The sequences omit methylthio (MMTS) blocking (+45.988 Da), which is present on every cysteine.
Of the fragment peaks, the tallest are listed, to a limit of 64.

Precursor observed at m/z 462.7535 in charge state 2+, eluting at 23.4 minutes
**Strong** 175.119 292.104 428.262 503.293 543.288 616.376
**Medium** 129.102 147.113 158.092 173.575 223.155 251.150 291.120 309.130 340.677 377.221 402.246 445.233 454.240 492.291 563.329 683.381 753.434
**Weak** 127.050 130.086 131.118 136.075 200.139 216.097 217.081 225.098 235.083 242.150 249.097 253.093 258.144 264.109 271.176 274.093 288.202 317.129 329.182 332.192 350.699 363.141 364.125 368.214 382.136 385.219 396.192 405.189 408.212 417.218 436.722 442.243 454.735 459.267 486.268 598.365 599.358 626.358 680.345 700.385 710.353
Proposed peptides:
1. GNHLTNLR | 0.99
Mods: none; Chemical formula: C38H65N15O12; Calculated monoisotopic mass: 923.4937 Da; Precursor error: -1.4 ppm; Matched intensity: 55%; Cleavages seen: 6 of 7; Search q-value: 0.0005; Observed mass: 923.492 Da; Cleavage: one end was not made by the enzyme; Residues whose order the peaks leave open: G1-N2
Peak labels:
| m/z | ion |
|---|---|
| 158.092 | y1-NH3 |
| 175.119 | y1 |
| 216.097 | int. TN |
| 223.155 | int. HL-CO |
| 251.150 | int. HL |
| 271.176 | y2-NH3 |
| 288.202 | y2 |
| 291.120 | b3-H2O |
| 292.104 | b3-NH3 |
| 309.130 | b3 |
| 329.182 | int. LTN |
| 368.214 | y6-H2O++ |
| 377.221 | y6++ |
| 385.219 | y3-NH3 |
| 402.246 | y3 |
| 405.189 | b4-NH3 |
| 454.240 | prec-NH3++ |
| 486.268 | y4-NH3 |
| 503.293 | y4 |
| 598.365 | y5-H2O |
| 616.376 | y5 |
| 753.434 | y6 |

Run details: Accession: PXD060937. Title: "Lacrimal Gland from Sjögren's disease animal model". The sample was prepared from Mus musculus. The sample: material: lacrimal gland; strain: NOR/LtJ (NOD-derived); health: Sjögren's disease model (dry eye); time: 38 weeks of age; extract: urea lysate, S-Trap tryptic digest. The peptides come from proteins digested with trypsin. The spectra come from Orbitrap Fusion ETD, and fragmentation was by HCD.